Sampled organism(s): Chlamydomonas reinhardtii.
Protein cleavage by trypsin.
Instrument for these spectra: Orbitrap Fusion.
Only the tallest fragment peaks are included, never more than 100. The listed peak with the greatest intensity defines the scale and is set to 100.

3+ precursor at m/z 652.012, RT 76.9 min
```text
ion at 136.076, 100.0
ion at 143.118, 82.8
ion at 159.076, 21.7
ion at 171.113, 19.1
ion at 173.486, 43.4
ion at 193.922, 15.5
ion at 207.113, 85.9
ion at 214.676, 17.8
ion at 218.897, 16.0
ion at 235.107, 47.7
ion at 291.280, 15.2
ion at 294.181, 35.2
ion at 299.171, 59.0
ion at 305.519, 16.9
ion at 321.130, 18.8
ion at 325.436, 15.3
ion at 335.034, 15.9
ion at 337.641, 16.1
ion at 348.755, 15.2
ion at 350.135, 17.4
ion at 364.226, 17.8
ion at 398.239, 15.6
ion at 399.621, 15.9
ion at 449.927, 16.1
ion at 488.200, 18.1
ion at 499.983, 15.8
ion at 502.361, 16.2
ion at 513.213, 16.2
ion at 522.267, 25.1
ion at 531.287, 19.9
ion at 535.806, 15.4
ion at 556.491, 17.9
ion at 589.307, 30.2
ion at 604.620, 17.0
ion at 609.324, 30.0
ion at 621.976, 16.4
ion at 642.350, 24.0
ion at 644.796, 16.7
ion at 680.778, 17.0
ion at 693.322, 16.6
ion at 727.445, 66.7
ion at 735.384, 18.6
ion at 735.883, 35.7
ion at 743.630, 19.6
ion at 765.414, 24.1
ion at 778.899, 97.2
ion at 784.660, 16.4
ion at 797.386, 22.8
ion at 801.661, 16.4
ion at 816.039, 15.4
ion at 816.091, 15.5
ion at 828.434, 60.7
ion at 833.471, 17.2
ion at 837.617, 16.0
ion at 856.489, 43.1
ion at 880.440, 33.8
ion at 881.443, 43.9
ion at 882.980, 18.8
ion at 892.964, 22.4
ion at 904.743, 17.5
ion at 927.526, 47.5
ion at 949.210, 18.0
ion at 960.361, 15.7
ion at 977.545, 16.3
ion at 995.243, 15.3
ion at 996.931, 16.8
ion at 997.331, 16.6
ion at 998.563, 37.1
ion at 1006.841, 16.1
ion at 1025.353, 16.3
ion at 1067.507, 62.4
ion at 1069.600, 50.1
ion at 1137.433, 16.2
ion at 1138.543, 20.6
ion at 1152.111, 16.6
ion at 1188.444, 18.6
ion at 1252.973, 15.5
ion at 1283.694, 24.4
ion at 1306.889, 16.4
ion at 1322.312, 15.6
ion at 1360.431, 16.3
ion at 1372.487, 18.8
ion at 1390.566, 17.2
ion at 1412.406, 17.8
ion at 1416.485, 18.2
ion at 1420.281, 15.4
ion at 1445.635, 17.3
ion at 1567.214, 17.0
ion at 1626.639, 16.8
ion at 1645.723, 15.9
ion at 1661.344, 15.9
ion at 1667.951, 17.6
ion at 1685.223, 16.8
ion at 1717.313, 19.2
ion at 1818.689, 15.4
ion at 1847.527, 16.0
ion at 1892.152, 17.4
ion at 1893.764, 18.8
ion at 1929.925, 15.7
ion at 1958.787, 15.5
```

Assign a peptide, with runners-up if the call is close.
GLQVSGEDVAAAEPDVLRK
Probability correct: 99%

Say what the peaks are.
* 778.899 = y15(2+)
* 143.118 = a2
* 727.445 = y6
* 828.434 = y16(2+)
* 299.171 = b3
* 1069.600 = y10
* 927.526 = y8
* 856.489 = y7
* 998.563 = y9
* 1283.694 = y12
* 642.350 = y12(2+)
* 171.113 = b2
* 735.384 = y14(2+)
* 364.226 = y6(2+)
* 398.239 = b4